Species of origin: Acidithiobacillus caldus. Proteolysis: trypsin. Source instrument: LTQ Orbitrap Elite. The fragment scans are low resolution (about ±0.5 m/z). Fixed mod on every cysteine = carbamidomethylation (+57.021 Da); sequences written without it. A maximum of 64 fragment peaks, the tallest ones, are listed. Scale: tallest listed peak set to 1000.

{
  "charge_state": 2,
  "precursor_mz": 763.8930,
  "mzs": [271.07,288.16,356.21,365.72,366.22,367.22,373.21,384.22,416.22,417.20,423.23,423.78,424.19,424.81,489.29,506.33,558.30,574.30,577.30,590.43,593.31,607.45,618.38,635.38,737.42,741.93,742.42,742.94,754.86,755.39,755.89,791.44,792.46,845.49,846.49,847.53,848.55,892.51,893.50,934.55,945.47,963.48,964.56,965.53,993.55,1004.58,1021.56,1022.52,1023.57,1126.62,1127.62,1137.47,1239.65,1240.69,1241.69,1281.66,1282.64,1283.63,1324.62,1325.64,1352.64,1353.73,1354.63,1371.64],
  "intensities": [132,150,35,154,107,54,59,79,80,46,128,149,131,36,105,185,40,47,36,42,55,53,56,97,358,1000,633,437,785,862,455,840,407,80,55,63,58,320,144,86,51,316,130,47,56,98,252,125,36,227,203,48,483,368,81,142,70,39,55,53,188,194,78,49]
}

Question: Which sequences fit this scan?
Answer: MRLYATPTSPYAR
Match confidence: 99%

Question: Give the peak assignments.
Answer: 755.39 precursor-H2O++, 791.44 y7+, 1239.65 y11+, 792.46 y7+ 13C, 1240.69 y11+ 13C, 892.51 y8+, 963.48 y9+, 1021.56 b9+, 1126.62 y10+, 1127.62 y10+ 13C, 1353.73 b12+ 13C, 1352.64 b12+, 506.33 y4+, 288.16 b2+, 893.50 y8+ 13C, 1281.66 b11+, 271.07 b2-NH3+, 964.56 y9+ 13C, 1022.52 b9+ 13C, 489.29 y4-NH3+, 1004.58 b9-NH3+, 635.38 b5+, 934.55 b8+, 384.22 b3-NH3+, 1282.64 b11+ 13C, 373.21 a3+, 993.55 a9+, 618.38 b5-NH3+, 1324.62 a12+, 593.31 y5+, 607.45 a5+, 945.47 y9-H2O+

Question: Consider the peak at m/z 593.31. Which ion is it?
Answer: Ion y5+ is the peak at m/z 593.31: the last 5 residues (SPYAR), charge 1+.